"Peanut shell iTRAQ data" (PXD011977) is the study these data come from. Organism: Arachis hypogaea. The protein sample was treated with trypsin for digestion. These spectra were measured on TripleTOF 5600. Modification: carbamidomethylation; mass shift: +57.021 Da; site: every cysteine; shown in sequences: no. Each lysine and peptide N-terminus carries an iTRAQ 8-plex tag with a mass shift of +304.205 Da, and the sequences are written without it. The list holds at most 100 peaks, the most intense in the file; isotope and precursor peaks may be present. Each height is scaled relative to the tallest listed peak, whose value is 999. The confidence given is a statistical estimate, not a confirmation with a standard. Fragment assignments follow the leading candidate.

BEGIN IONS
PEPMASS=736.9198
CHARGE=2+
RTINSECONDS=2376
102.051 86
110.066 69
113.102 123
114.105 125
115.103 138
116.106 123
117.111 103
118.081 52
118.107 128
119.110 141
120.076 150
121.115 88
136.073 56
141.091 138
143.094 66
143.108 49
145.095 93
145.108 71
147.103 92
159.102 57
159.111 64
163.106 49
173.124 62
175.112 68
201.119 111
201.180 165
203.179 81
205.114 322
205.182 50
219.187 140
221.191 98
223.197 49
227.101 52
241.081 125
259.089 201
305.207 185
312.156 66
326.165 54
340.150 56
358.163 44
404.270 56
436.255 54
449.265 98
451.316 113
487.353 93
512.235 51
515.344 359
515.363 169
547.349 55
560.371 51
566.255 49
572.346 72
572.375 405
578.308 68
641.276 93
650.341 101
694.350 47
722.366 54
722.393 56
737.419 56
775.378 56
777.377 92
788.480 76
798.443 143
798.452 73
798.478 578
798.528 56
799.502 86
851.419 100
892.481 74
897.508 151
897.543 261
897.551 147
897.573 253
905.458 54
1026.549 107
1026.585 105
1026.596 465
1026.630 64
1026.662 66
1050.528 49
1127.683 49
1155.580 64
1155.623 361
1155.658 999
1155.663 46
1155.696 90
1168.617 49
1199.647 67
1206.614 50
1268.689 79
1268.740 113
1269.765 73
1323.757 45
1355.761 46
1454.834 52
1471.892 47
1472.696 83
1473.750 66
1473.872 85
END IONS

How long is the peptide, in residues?
Its length is 11 residues.

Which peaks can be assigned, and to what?
113.102 reporter ion | 114.105 reporter ion | 115.103 reporter ion | 116.106 reporter ion | 117.111 reporter ion | 118.107 reporter ion | 119.110 reporter ion | 121.115 reporter ion | 340.150 int EVE-H2O | 358.163 int EVE | 487.353 a2 | 515.344 b2 | 572.375 b3 | 798.478 b5 | 897.543 b6 | 1026.585 b7 | 1155.623 b8 | 1268.689 b9 | 1355.761 b10

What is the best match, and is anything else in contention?
PLGPEVEELSV
Probability correct: 0.99
Other candidates: none close